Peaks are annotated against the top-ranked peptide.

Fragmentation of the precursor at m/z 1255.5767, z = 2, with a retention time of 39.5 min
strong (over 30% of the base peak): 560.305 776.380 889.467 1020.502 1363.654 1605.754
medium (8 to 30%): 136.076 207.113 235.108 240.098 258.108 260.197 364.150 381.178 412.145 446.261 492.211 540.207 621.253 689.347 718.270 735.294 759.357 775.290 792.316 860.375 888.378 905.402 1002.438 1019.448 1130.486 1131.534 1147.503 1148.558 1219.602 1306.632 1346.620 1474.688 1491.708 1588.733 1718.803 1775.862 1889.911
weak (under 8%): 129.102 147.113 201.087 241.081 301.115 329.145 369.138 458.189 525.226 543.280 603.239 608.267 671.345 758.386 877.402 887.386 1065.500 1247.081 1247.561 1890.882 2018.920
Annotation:
147.113: y1
260.197: y2
446.261: y4
560.305: y5
689.347: y6
776.380: y7
889.467: y8
1020.502: y9
1148.558: y10
1219.602: y11
1306.632: y12
1363.654: y13
1491.708: y14
1605.754: y15
1775.862: y17
1889.911: y18
235.108: b2
364.150: b3
492.211: b4
621.253: b5
735.294: b6
792.316: b7
905.402: b8
1019.448: b9
1147.503: b10
129.102: y1-H2O
543.280: y5-NH3
759.357: y7-NH3
1131.534: y10-NH3
1346.620: y13-NH3
1474.688: y14-NH3
1588.733: y15-NH3
1065.500: y20-NH3(2+)
603.239: b5-H2O
718.270: b6-NH3
775.290: b7-NH3
887.386: b8-H2O
888.378: b8-NH3
1130.486: b10-NH3
207.113: a2
877.402: a8
201.087: AE internal
240.098: EQ-H2O internal
258.108: EQ internal
301.115: ENG internal
329.145: AEQ internal
458.189: AEQE internal
136.076: imm Y
Sequence: YAEQENGINQGSAQMLSENGELK 0.99
Calculated monoisotopic mass: 2509.1391 Da
Precursor mass error: -0.1 ppm
Species: Homo sapiens
Measured neutral mass: 2509.139 Da

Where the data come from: Derived from Homo sapiens. The digesting enzyme was trypsin. The technique used to fragment the peptides was HCD.